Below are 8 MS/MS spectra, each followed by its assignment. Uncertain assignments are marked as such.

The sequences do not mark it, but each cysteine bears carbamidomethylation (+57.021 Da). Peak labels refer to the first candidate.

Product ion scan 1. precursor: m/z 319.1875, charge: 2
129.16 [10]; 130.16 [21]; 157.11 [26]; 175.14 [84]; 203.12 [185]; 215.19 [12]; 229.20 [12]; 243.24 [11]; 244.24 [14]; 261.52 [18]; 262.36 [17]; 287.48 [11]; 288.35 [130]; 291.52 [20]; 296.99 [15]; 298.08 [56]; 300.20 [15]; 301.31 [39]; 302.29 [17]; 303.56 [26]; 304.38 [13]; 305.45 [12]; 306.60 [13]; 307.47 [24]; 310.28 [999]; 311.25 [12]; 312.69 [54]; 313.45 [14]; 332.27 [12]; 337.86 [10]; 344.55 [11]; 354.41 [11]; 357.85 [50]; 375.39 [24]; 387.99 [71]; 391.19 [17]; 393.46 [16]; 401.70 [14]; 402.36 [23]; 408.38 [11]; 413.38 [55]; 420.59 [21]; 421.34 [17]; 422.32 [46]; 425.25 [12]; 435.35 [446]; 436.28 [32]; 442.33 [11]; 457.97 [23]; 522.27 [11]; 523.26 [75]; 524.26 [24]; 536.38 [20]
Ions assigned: no assignments
Sequence: unidentified

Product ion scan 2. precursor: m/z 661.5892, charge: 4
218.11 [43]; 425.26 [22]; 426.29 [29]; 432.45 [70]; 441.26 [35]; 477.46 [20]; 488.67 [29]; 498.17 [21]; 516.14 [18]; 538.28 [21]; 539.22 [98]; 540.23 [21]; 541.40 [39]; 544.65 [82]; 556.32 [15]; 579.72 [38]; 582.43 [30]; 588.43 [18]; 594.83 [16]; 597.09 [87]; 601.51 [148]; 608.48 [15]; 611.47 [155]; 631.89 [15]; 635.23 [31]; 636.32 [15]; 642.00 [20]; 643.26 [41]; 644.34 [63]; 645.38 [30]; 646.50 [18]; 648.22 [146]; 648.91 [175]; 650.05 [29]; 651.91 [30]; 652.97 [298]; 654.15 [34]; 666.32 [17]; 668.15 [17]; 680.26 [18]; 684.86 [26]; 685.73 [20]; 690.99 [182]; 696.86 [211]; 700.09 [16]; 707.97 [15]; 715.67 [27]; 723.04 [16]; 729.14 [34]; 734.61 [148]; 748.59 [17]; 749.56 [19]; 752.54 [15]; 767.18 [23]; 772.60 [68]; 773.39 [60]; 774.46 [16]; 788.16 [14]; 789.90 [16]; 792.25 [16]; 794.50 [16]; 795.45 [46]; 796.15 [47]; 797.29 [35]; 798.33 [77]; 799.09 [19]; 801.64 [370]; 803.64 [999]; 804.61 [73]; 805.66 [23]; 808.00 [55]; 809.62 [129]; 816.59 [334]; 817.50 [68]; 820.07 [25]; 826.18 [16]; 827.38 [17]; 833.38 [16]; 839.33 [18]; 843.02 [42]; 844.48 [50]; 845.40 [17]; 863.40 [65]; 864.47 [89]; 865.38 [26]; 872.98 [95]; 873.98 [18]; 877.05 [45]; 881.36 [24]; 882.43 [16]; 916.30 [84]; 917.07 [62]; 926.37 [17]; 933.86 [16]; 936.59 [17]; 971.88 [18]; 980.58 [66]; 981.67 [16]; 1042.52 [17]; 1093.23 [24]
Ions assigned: y2 = 218.11, b4-H2O = 425.26, b5-H2O = 538.28, y15+++ = 544.65, y17+++ = 611.47, y18-H2O+++ = 648.22, y19+++ = 696.86, y20+++ = 734.61, y22+++ = 801.64, b22-H2O+++ = 803.64, b22+++ = 809.62, y15++ = 816.59, y16++ = 872.98, y17++ = 916.30, y18++ = 980.58
Sequence: QISNLQQSISDAEQRGENALKDAK (secure)
Calculated mass: 2642.3260 Da
Matched intensity: 47%
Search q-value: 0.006

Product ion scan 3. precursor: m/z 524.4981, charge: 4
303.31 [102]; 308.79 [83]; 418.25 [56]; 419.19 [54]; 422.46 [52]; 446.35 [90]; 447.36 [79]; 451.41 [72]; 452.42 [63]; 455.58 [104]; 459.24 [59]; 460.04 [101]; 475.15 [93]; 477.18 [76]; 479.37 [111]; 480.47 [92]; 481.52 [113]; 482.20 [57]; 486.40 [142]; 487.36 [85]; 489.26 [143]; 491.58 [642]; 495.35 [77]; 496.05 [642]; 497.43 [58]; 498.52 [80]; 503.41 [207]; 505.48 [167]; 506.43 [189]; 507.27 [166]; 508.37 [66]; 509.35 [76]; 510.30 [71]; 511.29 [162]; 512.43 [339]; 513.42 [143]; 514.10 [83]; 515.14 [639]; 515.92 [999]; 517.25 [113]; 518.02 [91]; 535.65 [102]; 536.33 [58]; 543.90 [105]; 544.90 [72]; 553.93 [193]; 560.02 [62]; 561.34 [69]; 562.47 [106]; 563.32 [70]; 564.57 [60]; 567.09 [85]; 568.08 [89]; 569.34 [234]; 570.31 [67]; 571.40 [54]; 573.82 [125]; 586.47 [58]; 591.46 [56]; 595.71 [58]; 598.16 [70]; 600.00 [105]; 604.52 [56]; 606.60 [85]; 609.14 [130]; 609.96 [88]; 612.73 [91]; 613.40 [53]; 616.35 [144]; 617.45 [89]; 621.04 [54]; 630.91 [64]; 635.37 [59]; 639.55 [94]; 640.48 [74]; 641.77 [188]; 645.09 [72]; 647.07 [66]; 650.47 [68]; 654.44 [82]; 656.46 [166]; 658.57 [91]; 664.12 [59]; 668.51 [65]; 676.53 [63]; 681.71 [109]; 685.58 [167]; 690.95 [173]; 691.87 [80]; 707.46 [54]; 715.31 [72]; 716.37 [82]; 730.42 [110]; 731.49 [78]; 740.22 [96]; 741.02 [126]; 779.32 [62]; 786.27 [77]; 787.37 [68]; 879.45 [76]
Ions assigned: y2 = 303.31, y3 = 418.25, b8++ = 475.15, y8++ = 505.48, b9++ = 543.90, y9++ = 573.82, y5 = 616.35, b11++ = 690.95, y6 = 715.31, b12++ = 740.22
Sequence: DGSHIEYFHMYVPTDKR (probable)
Calculated mass: 2093.9629 Da
Matched intensity: 9%
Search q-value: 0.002

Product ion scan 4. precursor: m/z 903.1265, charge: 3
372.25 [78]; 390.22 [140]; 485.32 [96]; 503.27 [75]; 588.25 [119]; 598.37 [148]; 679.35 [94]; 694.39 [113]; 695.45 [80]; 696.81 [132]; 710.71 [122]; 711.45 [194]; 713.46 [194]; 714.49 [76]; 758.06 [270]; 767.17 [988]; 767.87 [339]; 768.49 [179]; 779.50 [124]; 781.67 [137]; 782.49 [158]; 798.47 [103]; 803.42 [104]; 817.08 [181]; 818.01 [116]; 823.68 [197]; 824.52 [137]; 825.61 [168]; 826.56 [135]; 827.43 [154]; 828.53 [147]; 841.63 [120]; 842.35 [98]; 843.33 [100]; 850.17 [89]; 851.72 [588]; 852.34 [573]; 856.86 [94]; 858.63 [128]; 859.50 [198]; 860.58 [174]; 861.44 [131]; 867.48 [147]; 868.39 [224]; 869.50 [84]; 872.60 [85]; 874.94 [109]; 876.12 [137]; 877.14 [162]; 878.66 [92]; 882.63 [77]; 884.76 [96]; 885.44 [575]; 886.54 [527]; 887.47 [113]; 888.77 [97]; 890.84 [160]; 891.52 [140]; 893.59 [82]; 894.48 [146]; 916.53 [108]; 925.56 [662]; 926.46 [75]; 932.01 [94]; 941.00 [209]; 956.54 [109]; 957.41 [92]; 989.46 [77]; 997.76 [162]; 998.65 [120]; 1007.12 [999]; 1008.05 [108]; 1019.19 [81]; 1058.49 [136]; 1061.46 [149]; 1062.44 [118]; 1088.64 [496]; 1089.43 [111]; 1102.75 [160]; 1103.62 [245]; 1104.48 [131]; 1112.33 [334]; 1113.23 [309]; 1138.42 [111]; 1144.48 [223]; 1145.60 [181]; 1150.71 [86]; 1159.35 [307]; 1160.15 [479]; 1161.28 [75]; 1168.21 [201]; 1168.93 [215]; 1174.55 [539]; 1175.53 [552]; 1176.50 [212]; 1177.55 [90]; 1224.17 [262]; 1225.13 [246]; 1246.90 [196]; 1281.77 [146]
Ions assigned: no assignments
Sequence: unassigned

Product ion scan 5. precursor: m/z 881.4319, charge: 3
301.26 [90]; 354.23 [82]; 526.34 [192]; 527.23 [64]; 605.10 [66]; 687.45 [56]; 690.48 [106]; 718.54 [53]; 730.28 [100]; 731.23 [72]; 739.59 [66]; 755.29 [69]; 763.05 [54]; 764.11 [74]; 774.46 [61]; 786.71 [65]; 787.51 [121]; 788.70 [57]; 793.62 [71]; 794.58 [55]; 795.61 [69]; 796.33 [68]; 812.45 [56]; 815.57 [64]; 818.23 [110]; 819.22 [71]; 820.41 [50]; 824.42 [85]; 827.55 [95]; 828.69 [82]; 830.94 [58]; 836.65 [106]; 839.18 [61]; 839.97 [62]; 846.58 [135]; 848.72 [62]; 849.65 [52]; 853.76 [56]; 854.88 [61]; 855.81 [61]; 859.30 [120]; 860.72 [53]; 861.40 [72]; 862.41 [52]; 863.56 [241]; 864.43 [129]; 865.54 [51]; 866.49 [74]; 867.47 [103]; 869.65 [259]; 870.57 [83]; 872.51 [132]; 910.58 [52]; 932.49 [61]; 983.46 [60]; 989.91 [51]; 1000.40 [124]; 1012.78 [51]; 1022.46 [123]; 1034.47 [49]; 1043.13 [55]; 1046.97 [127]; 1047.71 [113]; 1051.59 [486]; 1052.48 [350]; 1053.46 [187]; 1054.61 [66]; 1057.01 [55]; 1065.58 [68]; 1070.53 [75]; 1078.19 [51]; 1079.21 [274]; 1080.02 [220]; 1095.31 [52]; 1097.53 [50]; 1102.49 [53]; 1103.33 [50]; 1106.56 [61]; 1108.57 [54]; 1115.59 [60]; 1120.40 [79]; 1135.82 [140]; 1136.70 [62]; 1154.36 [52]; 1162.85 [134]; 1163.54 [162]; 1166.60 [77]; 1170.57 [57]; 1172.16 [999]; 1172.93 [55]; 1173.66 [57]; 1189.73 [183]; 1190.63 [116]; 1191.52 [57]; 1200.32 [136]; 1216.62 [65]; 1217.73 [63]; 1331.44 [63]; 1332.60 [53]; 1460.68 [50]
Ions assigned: no assignments
Sequence: unidentified

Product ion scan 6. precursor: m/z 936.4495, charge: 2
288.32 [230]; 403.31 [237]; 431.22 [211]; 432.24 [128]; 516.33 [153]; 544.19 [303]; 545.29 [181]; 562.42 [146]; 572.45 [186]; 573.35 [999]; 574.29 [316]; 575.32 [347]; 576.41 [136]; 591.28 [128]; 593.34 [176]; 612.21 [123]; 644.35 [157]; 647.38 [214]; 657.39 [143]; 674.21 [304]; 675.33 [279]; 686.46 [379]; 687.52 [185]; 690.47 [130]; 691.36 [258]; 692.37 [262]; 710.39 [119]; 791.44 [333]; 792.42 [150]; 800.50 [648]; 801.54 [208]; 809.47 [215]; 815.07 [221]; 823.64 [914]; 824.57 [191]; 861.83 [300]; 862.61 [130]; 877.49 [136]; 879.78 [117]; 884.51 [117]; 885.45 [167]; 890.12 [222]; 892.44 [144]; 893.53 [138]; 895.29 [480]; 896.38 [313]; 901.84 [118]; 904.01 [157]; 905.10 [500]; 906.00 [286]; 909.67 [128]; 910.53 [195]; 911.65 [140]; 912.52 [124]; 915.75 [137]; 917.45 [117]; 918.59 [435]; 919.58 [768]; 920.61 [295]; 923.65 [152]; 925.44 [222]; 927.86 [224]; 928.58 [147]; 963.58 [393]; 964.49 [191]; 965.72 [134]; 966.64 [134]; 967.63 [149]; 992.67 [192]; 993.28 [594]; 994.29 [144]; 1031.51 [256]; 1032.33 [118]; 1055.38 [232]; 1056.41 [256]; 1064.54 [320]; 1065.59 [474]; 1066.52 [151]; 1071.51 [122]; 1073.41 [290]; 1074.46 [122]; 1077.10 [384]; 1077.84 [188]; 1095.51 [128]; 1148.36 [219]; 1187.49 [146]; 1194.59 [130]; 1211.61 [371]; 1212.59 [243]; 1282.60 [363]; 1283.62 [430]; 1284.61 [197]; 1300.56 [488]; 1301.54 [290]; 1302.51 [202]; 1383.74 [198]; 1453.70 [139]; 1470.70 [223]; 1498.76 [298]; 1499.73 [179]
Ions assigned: no assignments
Sequence: unassigned

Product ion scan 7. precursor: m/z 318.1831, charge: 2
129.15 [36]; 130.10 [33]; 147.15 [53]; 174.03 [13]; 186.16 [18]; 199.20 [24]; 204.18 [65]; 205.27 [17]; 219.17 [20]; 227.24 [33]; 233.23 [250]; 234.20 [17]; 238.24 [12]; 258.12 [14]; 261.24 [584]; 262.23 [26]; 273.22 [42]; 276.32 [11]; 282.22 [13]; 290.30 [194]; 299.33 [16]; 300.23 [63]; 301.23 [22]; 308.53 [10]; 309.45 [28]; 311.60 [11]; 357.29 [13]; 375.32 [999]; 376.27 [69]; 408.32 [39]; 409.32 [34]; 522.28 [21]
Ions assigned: no assignments
Sequence: unassigned

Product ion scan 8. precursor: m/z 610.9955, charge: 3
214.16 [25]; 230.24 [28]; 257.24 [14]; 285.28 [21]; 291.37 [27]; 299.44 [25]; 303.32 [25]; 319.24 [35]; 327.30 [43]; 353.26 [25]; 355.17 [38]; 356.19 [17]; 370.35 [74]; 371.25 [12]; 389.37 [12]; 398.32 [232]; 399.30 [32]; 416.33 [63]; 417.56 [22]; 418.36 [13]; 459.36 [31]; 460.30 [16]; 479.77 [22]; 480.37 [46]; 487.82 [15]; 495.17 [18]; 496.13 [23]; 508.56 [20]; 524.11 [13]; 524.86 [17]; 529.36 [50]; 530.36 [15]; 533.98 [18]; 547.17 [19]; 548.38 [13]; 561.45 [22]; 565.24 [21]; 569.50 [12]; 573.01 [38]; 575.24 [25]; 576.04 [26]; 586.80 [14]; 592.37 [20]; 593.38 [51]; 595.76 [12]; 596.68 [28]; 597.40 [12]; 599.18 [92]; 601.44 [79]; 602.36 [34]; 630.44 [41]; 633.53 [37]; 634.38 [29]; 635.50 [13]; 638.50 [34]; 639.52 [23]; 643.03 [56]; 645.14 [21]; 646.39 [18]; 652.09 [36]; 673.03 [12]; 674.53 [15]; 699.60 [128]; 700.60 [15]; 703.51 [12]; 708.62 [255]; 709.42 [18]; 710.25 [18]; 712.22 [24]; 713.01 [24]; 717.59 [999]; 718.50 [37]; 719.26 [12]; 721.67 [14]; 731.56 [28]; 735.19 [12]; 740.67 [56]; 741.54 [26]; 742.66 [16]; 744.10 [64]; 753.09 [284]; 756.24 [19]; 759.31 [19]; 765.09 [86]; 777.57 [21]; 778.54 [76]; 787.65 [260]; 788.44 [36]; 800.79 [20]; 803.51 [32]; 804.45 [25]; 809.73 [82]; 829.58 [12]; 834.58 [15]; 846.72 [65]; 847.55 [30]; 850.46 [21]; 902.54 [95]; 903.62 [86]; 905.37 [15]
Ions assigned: b3 = 214.16, y2-H2O = 285.28, y2 = 303.32, b4 = 327.30, b5 = 398.32, y3 = 416.33, y4 = 529.36, y4 isotope = 530.36, y9++ = 561.45, y5 = 630.44, b15-H2O++ = 699.60, b15++ or y13-H2O++ = 708.62, y13++ = 717.59, y6 = 731.56, y14++ = 753.09, b16++ = 765.09, y15++ = 809.73
Sequence: GGVLAPGSAFQDTTLLQR (secure)
Calculated mass: 1829.9636 Da
Matched intensity: 48%
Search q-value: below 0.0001

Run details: Organism: Magallana gigas. Peptides were produced with trypsin as the protease. Fragment m/z values are accurate only to about 0.5.